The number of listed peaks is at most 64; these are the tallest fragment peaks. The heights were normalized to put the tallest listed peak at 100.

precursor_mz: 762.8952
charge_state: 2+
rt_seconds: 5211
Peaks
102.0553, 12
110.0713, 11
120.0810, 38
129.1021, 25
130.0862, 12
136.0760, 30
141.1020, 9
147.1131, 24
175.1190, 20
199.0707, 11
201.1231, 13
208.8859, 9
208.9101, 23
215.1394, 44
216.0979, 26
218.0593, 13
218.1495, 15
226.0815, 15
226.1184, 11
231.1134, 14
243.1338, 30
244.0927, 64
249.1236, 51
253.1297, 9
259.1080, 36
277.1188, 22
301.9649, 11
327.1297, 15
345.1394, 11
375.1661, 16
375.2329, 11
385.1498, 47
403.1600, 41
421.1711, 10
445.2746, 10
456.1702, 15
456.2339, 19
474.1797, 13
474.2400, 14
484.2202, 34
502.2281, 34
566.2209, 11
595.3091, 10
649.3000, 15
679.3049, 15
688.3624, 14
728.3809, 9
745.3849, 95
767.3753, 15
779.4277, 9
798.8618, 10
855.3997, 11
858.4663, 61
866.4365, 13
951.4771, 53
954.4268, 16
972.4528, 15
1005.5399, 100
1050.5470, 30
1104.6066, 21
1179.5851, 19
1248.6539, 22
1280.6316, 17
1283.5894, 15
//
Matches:
1. EFGSVFLGNENLAK: 0.90
Modifications: none
Calculated mass: 1523.7620 Da
Cleavages seen: 9 of 13
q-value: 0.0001
Neutral mass: 1523.776 Da
Residues the ladder does not order: E1-F2, G3-S4, N9-E10, N11-L12
Peak assignments: 1005.5399 -> y9 | 745.3849 -> y7 | 858.4663 -> y8 | 249.1236 -> a2 | 403.1600 -> b4-H2O | 120.0810 -> imm(F) | 259.1080 -> b2-H2O | 502.2281 -> b5-H2O | 129.1021 -> y1-H2O | 147.1131 -> y1 | 1248.6539 -> y12 | 277.1188 -> b2 | 1104.6066 -> y10 | 649.3000 -> b6-H2O | 218.1495 -> y2 | 688.3624 -> y6 | 201.1231 -> y2-NH3 | 102.0553 -> a1 | 130.0862 -> y1-NH3 | 421.1711 -> b4 | 445.2746 -> y4
Likely interfering peptide: NETEVGDALTEAFK, 2+, precursor 762.37. Ions: 244.0927 -> b2 | 345.1394 -> b3 | 474.1797 -> b4 | 595.3091 -> y5 | 779.4277 -> y7 | 951.4771 -> y9 | 1050.5470 -> y10 | 1179.5851 -> y11 | 1280.6316 -> y12

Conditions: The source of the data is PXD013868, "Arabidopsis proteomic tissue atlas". Organism(s): Arabidopsis thaliana. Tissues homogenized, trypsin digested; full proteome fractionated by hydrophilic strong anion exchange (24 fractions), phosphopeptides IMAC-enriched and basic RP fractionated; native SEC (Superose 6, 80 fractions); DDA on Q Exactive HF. Experimental condition: strain: Columbia-0; genotype: wild type. Digest: trypsin. Mass spectrometer Q Exactive HF, fragmentation HCD.